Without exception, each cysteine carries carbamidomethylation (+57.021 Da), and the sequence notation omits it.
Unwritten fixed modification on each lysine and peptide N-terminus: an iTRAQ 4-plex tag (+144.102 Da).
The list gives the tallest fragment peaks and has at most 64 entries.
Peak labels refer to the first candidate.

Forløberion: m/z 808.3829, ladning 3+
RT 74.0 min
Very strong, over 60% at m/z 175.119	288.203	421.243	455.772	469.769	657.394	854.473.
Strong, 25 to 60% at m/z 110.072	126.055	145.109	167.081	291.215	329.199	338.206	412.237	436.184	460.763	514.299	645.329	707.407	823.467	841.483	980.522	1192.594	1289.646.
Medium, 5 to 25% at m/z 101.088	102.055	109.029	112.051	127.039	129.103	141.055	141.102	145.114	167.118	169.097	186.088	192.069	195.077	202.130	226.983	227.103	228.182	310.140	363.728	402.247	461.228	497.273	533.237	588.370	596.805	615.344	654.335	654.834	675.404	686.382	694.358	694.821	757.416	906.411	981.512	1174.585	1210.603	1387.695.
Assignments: y1 (175.119) | y2 (288.203) | y4 (514.299) | y5 (615.344) | y6 (686.382) | y7 (757.416) | y8 (854.473) | b1 (202.130) | b3 (588.370) | b4 (675.404) | b4²⁺ (338.206) | y4-NH3 (497.273) | y10-H3PO4 (980.522) | y12-H3PO4 (1192.594) | y12-H3PO4²⁺ (596.805) | y13-H3PO4 (1289.646) | y13-H3PO4²⁺ (645.329) | b4-H2O (657.394) | b4-H2O²⁺ (329.199) | b6-H3PO4 (841.483) | b6-H3PO4²⁺ (421.243) | b6-H2O²⁺ (461.228) | b7-H3PO4²⁺ (469.769) | internal PA-CO (141.102) | internal PA (169.097) | internal PE (227.103) | internal PPD (310.140) | immonium E (102.055) | cleaved tag (145.109)
Interpretation: GNKSPS(+79.97)PPPDGS(+79.97)PAATPEIR
Confidence: likely, 65%
Also possible: GNKS(+79.97)PSPPPDGS(+79.97)PAATPEIR (unlikely, 30%)
These differ only in where the modification sits.
Protein match: Myc box-dependent-interacting protein 1 (Bin1, O08539)
Location: 293-312
Species: Mus musculus
Precursor neutral mass: 2422.127 Da

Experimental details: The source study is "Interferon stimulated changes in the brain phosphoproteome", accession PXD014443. The sample material stems from Mus musculus. Conditions of this sample: material: primary astrocytes; extract: singly phosphorylated peptides; fraction: 2. Protease used: trypsin. Which instrument? Q Exactive.